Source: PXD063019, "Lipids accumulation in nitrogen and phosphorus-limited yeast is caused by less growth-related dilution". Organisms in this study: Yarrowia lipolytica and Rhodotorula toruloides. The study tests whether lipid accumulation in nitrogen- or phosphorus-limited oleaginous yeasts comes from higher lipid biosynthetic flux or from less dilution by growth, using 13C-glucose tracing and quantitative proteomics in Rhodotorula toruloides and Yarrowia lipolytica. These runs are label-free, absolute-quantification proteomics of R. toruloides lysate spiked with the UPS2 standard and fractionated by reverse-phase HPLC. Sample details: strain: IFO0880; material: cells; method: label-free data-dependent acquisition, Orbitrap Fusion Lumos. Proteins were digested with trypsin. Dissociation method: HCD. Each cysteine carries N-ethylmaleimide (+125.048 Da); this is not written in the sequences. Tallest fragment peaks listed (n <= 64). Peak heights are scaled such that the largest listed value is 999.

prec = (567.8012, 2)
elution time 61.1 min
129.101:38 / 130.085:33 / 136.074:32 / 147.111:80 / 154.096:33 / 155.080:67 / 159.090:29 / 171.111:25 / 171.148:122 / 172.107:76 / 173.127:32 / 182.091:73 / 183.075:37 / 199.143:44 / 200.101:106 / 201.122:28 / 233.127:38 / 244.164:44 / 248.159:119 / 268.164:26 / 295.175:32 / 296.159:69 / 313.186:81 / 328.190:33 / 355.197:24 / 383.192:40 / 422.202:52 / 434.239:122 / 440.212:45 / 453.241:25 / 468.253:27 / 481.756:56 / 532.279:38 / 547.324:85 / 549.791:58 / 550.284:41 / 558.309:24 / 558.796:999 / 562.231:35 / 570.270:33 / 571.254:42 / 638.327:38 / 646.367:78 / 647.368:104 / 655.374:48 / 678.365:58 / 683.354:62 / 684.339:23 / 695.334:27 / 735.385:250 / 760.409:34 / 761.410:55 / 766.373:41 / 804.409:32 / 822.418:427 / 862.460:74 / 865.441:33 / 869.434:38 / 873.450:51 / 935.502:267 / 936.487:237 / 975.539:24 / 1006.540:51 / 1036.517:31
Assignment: QALSGMLWTK 99%
Modified residues: none
Explained intensity: 67%
Bond coverage: 9 of 9
Order not fixed by the main ion series: none
Ion assignments: 129.101 (y1-H2O), 130.085 (y1-NH3), 147.111 (y1), 159.090 (Imm-W), 172.107 (a2), 173.127 (internal LS-CO), 182.091 (b2-H2O), 183.075 (b2-NH3), 200.101 (b2), 201.122 (internal LS), 248.159 (y2), 295.175 (b3-H2O), 296.159 (b3-NH3), 313.186 (b3), 383.192 (b4-NH3), 434.239 (y3), 440.212 (b5-NH3), 468.253 (y8++), 547.324 (y4), 558.796 (prec-H2O++), 570.270 (b6-H2O), 571.254 (b6-NH3), 678.365 (y5), 683.354 (b7-H2O), 684.339 (b7-NH3), 735.385 (y6), 804.409 (y7-H2O), 822.418 (y7), 869.434 (b8-H2O), 935.502 (y8), 1006.540 (y9)